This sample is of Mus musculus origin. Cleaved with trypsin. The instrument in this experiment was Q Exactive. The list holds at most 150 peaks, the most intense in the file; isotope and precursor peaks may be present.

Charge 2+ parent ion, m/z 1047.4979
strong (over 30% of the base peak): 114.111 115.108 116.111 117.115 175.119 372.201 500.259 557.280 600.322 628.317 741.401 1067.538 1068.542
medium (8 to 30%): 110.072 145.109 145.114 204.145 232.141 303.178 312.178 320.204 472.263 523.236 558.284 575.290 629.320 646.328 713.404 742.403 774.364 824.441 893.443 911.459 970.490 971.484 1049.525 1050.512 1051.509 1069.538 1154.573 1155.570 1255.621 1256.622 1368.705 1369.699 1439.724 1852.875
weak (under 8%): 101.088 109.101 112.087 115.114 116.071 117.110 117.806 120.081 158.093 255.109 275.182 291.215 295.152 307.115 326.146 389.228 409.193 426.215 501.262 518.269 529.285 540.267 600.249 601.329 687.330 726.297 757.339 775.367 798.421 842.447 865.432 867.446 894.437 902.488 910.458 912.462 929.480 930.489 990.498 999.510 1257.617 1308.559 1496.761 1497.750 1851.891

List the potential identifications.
{"(+144.10)-SAS(+79.97)QGALTSPPVSFNNHR": "high"}

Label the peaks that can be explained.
[(110.072, "immonium H"), (112.087, "immonium R-NH3"), (114.111, "reporter ion"), (115.108, "reporter ion"), (115.114, "reporter ion"), (116.111, "reporter ion"), (117.110, "reporter ion"), (117.115, "reporter ion"), (120.081, "immonium F"), (145.109, "tag ion"), (158.093, "y1-NH3"), (175.119, "y1"), (204.145, "a1"), (232.141, "b1"), (275.182, "a2"), (295.152, "y2-NH3"), (303.178, "b2"), (312.178, "y2"), (372.201, "b3-H3PO4"), (409.193, "y3-NH3"), (426.215, "y3"), (500.259, "b4-H3PO4"), (501.262, "b4-H3PO4 M+1"), (523.236, "y4-NH3"), (540.267, "y4"), (557.280, "b5-H3PO4"), (558.284, "b5-H3PO4 M+1"), (628.317, "y11^2+"), (687.330, "y5"), (726.297, "b6"), (741.401, "b7-H3PO4"), (742.403, "b7-H3PO4 M+1"), (757.339, "y6-NH3"), (774.364, "y6"), (775.367, "y6 M+1"), (842.447, "b8-H3PO4"), (911.459, "b17-H3PO4^2+"), (929.480, "b9-H3PO4"), (930.489, "b9-H3PO4 M+1"), (970.490, "y8"), (1049.525, "y9-H2O"), (1050.512, "y9-NH3"), (1051.509, "y9-NH3 M+1"), (1067.538, "y9"), (1068.542, "y9 M+1"), (1069.538, "y9 M+2"), (1154.573, "y10"), (1155.570, "y10 M+1"), (1255.621, "y11"), (1256.622, "y11 M+1"), (1257.617, "y11 M+2"), (1368.705, "y12"), (1369.699, "y12 M+1"), (1439.724, "y13"), (1496.761, "y14")]